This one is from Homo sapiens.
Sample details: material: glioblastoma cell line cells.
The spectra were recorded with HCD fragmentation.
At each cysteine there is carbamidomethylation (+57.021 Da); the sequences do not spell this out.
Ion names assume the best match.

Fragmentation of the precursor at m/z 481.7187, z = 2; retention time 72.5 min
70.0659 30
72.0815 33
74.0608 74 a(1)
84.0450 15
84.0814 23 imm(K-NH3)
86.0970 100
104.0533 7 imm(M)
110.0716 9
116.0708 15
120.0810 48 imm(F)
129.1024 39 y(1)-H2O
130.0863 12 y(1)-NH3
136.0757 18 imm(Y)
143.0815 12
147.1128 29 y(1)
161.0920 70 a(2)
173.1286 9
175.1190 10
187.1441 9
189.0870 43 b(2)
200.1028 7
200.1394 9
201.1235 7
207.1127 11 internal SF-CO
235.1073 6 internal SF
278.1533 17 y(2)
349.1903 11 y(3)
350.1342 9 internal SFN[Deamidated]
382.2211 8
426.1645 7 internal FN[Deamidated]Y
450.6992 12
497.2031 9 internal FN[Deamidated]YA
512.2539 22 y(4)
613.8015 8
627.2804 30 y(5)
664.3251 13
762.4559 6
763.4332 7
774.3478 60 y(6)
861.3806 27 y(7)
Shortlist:
1) TSFN[Deamidated]YAMK (very strong)
Formula: C43H63N9O14S
Calculated monoisotopic mass: 961.4215 Da
Precursor mass error: +1.4 ppm
Share of listed intensity explained: 64%
From protein: NAD(P)H dehydrogenase [quinone] 1 (NQO1, P15559)
Species: Homo sapiens
Observed mass: 961.423 Da
Order not fixed by the main ion series: none